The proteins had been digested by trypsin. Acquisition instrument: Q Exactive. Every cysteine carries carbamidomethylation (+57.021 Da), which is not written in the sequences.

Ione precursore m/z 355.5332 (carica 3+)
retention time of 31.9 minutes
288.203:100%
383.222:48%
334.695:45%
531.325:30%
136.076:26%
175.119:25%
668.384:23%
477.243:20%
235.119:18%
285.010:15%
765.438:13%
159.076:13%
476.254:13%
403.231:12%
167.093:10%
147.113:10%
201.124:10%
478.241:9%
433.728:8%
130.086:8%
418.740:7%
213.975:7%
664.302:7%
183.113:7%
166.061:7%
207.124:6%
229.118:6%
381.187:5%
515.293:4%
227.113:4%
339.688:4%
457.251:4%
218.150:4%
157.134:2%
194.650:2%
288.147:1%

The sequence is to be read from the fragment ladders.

Precursor m/z = 355.5332, charge = 3+, neutral mass = 1063.578 Da.

Reading from the C-terminal end, the y series starts at water plus a proton (19.018):
y1 175.119: +156.101 = R
y2 288.203: +113.084 = L/I
y3 403.231: +115.028 = D
y4 531.325: +128.094 = K
y5 668.384: +137.059 = H
y6 765.438: +97.054 = P
Between the last y ion and the whole peptide (MH+): 299.15 = perhaps L/I + W (order unknown)

So far the sequence reads [gap 299.15]PHKDLR, with masses in place of the unread parts. Mass does not tell L from I, so L stands for either.

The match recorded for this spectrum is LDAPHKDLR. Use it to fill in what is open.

- LDA: calculated 299.148, observed 299.15
Calculated mass 1063.577 Da; observed 1063.578 Da.

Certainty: 0.99
Peak annotations: 175.119 is y1; 201.124 is a2; 207.124 is int. PH-28; 229.118 is b2; 235.119 is int. PH; 288.203 is y2; 334.695 is y5^2; 381.187 is int. HKD; 383.222 is y6^2; 403.231 is y3; 418.740 is y7^2; 476.254 is y8^2; 478.241 is int. PHKD; 531.325 is y4; 668.384 is y5; 765.438 is y6